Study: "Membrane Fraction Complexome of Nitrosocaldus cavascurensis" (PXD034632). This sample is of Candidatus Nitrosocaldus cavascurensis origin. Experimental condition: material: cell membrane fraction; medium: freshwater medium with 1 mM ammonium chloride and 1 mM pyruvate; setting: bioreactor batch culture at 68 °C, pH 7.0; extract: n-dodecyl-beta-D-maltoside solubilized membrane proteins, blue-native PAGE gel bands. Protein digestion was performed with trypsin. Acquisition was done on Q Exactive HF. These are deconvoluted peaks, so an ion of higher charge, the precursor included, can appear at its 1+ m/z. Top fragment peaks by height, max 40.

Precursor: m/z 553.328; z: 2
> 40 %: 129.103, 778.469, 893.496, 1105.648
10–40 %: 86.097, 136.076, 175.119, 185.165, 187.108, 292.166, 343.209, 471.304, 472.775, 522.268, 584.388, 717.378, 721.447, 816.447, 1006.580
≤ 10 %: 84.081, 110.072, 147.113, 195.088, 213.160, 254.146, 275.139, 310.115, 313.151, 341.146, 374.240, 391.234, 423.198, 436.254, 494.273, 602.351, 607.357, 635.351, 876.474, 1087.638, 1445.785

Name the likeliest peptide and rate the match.
VIDGHIKPAR
Certainty: confident, 99%

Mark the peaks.
84.081,imm K-NH3
86.097,imm L/I
110.072,imm H
175.119,y1+
185.165,a2+
195.088,int. GH
213.160,b2+
310.115,int. DGH
343.209,y3+
423.198,int. IDGH
471.304,y4+
494.273,a5+
522.268,b5+
584.388,y5+
607.357,a6+
635.351,b6+
721.447,y6+
778.469,y7+
876.474,y8-NH3+
893.496,y8+
1006.580,y9+
1105.648,precursor+